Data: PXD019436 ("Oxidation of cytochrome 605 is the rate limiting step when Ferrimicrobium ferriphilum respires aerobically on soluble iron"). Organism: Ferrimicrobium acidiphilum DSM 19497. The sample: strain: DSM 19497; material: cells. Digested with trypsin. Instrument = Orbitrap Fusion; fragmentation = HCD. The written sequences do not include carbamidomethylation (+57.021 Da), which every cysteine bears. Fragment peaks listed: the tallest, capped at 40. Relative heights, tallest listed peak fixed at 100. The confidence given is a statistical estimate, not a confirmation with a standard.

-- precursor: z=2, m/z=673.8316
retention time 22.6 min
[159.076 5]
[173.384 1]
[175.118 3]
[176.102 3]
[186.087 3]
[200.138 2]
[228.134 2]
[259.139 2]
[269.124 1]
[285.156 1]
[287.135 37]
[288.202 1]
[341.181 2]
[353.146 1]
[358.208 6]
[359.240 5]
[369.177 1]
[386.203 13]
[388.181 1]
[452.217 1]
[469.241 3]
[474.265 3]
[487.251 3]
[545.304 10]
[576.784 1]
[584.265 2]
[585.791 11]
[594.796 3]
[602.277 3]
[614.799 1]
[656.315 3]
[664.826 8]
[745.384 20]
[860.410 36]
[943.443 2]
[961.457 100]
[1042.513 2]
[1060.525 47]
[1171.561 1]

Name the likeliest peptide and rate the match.
TGQVTDAEADAIR
Assignment confidence: 99%
Alternative assignments: -

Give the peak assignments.
961.457 y9; 1060.525 y10; 287.135 b3; 860.410 y8; 745.384 y7; 386.203 b4; 585.791 y11-H2O++; 545.304 y5; 664.826 prec-H2O++; 358.208 a4; 359.240 y3; 159.076 b2; 469.241 b5-H2O; 474.265 y4; 175.118 y1; 602.277 b6; 186.087 int(GQ); 594.796 y11++; 487.251 b5; 943.443 y9-H2O; 200.138 int(QV-CO); 1042.513 y10-H2O; 259.139 a3; 228.134 int(QV); 584.265 b6-H2O; 285.156 int(GQV); 269.124 b3-H2O; 614.799 y12-NH3++; 288.202 y2; 369.177 b4-NH3; 1171.561 y11-NH3

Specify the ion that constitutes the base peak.
Ion: y9. m/z: 961.457. Corresponds to the last 9 residues (TDAEADAIR), charge 1+.